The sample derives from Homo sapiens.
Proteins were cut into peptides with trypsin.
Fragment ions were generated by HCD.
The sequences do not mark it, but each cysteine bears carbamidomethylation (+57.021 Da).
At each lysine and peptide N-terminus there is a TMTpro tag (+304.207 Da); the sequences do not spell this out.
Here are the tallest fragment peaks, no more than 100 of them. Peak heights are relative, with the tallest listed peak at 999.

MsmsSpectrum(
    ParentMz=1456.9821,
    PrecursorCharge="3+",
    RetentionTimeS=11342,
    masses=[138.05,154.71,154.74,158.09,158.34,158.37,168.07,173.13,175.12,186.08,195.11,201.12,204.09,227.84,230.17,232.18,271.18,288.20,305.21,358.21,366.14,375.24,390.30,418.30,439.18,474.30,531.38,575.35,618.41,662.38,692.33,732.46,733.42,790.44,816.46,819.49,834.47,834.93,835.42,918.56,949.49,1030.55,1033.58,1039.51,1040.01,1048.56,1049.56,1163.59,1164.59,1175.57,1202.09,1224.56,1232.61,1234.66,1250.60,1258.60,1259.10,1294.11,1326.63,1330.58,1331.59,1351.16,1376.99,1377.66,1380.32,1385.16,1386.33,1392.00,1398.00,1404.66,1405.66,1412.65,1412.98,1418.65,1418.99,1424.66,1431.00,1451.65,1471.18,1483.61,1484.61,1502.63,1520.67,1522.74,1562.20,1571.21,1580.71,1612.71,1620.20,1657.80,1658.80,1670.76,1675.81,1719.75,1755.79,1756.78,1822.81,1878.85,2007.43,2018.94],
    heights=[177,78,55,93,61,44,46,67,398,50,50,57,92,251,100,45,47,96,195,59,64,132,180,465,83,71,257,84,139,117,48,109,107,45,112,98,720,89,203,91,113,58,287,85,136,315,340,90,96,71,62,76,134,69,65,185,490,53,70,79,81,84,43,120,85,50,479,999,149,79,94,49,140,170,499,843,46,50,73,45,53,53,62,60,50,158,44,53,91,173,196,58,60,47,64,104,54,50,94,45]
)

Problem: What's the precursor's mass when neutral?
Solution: First m/z − 1.00728, then × 3: 4367.924 Da.

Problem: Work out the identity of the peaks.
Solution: 175.12 (y1+) | 288.20 (y2+) | 375.24 (y3+) | 474.30 (y4+) | 575.35 (y5+) | 662.38 (y6+) | 733.42 (y7+) | 834.47 (y8+) | 949.49 (y9+) | 1048.56 (y10+) | 1163.59 (y11+) | 1330.58 (y12+) | 1502.63 (y14+) | 418.30 (b1+) | 531.38 (b2+) | 618.41 (b3+) | 732.46 (b4+) | 819.49 (b5+) | 918.56 (b6+) | 1033.58 (b7+) | 1522.74 (b11+) | 1039.51 (b17++) | 1258.60 (b21++) | 1294.11 (b22++) | 158.09 (y1-NH3+) | 271.18 (y2-NH3+) | 358.21 (y3-NH3+) | 816.46 (y8-H2O+) | 1030.55 (y10-H2O+) | 1232.61 (y12-H3PO4+) | 1404.66 (y14-H3PO4+) | 1755.79 (y17-H3PO4+) | 1385.16 (b24-H3PO4++) | 1471.18 (b26-H3PO4++) | 390.30 (a1+) | 439.18 (internal PPED) | 692.33 (internal PRPPED) | 305.21 (intact tag) | 1040.01 (b17++ 13C) | 1049.56 (y10+ 13C) | 1164.59 (y11+ 13C) | 1259.10 (b21++ 13C) | 1331.59 (y12+ 13C) | 1405.66 (y14-H3PO4+ 13C) | 1756.78 (y17-H3PO4+ 13C)

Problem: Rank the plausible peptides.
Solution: LLSNSVDAECEGGSTPRPPEDALS(ph)GDS(ph)DVDTASTVSLR - 0.99

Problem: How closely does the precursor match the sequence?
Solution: Compared with the calculated m/z (1456.9844), the error amounts to -1.6 ppm.

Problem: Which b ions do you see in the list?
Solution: b1, b2, b3, b4, b5, b6, b7, b11, b17, b21 and b22.

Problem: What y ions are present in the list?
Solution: y1, y2, y3, y4, y5, y6, y7, y8, y9, y10, y11, y12 and y14.